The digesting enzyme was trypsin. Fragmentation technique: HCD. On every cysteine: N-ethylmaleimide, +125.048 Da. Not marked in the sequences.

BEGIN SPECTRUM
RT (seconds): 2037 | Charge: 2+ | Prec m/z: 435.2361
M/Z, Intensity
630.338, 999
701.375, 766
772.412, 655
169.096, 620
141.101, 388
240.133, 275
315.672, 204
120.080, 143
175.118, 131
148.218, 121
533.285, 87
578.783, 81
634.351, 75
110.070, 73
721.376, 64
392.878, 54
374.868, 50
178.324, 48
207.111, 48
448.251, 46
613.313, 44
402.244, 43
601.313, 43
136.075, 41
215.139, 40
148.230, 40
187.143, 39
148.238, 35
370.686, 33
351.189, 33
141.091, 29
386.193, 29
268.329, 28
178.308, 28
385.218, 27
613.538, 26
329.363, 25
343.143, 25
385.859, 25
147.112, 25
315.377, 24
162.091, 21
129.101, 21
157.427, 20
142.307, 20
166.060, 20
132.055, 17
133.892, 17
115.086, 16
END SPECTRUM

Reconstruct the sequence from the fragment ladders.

The precursor's neutral mass is 868.458 Da, given m/z 435.2361 and charge 2+.

y ions read from the C-terminal end; the starting point is water plus a proton (19.018):
y1 175.118: +156.100 = R
y3 402.244: +227.126 = possibly A + R, or L/I + N, or Q + V
y4 533.285: +131.041 = M
y5 630.338: +97.053 = P
y6 701.375: +71.037 = A
y7 772.412: +71.037 = A
Mass difference, last y ion to MH+: 97.05 = P

b ions read from the N-terminal end; the starting point is a proton (1.007):
b2 169.096: +168.089 = possibly A + P
b3 240.133: +71.037 = A

Combined: PAAPM[227.126 Da]R. These steps give only the mass of each gap.

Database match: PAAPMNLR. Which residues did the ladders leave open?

NL weighs 227.127, for the gap of 227.126.
The whole peptide comes to 868.459 Da, against 868.458 measured.

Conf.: secure
Ions assigned: y1 (175.118); y3 (402.244); y4 (533.285); y5 (630.338); y5++ (315.672); y6 (701.375); y6++ (351.189); y7 (772.412); b2 (169.096); b3 (240.133); y3-NH3 (385.218); y5-NH3 (613.313); a2 (141.101); internal PMN (343.143)